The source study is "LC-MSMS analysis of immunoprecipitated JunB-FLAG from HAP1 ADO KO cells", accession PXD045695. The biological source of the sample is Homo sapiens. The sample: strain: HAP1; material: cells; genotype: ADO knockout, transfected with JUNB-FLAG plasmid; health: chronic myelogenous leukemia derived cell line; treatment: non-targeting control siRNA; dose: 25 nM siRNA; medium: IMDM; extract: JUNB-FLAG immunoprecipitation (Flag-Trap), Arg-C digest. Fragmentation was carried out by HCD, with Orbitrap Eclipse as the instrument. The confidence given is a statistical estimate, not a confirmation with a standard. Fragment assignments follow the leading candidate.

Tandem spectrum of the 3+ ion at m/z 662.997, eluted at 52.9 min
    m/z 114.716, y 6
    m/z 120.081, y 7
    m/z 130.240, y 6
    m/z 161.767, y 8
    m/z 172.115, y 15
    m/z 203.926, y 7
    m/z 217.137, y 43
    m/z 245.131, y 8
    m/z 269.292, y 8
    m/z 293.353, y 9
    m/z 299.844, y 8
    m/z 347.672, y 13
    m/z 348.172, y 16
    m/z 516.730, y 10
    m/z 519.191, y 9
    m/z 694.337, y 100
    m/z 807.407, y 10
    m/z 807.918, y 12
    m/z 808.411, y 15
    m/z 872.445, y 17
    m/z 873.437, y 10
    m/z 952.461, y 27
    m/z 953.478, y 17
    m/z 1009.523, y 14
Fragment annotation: y5 at 694.337; y5++ at 347.672; y6 at 807.407; y8 at 1009.523; imm F at 120.081
Putative peptide: LDFSC[+57.0215]NKITTIPVC[+57.0215]YR
P(correct): 60%
Competing matches: anything else (40%)
Neutral mass: 1985.969 Da